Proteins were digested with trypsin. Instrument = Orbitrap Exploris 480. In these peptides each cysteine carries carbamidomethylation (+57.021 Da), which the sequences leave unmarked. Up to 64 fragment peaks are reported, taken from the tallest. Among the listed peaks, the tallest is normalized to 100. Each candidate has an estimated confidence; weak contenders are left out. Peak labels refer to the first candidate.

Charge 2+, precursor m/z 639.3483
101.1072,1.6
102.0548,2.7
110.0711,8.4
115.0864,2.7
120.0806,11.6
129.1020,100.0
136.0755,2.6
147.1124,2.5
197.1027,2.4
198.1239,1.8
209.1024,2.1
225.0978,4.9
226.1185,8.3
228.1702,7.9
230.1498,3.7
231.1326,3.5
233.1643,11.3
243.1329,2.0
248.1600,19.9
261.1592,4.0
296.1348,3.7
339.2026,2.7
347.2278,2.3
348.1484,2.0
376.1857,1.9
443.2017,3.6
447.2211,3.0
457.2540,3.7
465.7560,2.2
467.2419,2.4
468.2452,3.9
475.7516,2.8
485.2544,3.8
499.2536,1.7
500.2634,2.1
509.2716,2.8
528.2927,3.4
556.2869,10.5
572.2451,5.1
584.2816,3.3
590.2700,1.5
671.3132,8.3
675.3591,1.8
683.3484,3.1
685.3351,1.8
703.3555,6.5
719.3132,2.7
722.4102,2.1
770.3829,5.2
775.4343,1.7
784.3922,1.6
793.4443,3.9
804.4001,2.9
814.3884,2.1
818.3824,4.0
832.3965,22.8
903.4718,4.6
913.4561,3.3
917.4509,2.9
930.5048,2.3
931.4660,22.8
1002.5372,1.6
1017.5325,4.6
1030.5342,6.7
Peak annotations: 248.16 = y2 +KT, 347.23 = y3 +V, 722.41 = y6 +FEV, 793.44 = y7 +A, 930.50 = y8 +H, 465.76 = y8(2+), 1017.53 = y9 +S, 509.27 = y9(2+), 261.16 = b2 +LF, 485.25 = b4 +SH, 556.29 = b5 +A, 703.36 = b6 +F, 832.40 = b7 +E, 931.47 = b8 +V, 1030.53 = b9 +V, 102.05 = y1-H2O, 230.15 = y2-H2O, 231.13 = y2-NH3, 775.43 = y7-H2O, 500.26 = y9-H2O(2+), 467.24 = b4-H2O, 814.39 = b7-H2O, 913.46 = b8-H2O, 233.16 = a2, 457.25 = a4, 528.29 = a5, 675.36 = a6, 804.40 = a7, 903.47 = a8, 1002.54 = a9, 197.10 = internal-SH-CO, 209.10 = internal-HA, 225.10 = internal-SH, 228.17 = internal-VK, 296.13 = internal-SHA, 376.19 = internal-FEV, 443.20 = internal-FSHA, 447.22 = internal-AFEV, 101.11 = Imm-K, 110.07 = Imm-H, 120.08 = Imm-F
Likeliest peptide: LFSHAFEVVKT (near certain, 99%)
PTMs: none; Precursor error: +0.4 ppm; Intensity explained: 56%; Bonds covered: 8 of 10; Observed mass: 1276.682 Da; Peptide ends: one end was not made by the enzyme; Order not shown by the fragments: L1-F2, K10-T11